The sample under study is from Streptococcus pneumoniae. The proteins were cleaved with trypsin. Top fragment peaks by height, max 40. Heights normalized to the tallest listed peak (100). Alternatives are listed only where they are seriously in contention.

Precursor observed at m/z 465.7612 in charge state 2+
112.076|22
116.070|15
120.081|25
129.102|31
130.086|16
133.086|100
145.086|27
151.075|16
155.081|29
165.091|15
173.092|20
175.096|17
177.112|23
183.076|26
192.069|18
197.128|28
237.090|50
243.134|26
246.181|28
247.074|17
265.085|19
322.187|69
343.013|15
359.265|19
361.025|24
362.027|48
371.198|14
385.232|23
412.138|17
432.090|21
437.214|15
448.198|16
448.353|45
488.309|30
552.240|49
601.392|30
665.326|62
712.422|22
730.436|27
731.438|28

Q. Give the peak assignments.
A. y2 +VK = 246.181, y3 +L = 359.265, y4 +E = 488.309, y5 +L = 601.392, y6 +E = 730.436, y1-H2O = 129.102, y1-NH3 = 130.086, y6-H2O = 712.422, b2-H2O = 183.076, a2 = 173.092

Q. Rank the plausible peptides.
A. EAELELVK
How sure: 99%
Other possibilities: none found

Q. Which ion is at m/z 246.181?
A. m/z 246.181 is y2: the last 2 residues (VK), charge 1+.

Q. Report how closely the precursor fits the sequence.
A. Error in ppm: +0.9 (calculated m/z 465.7608).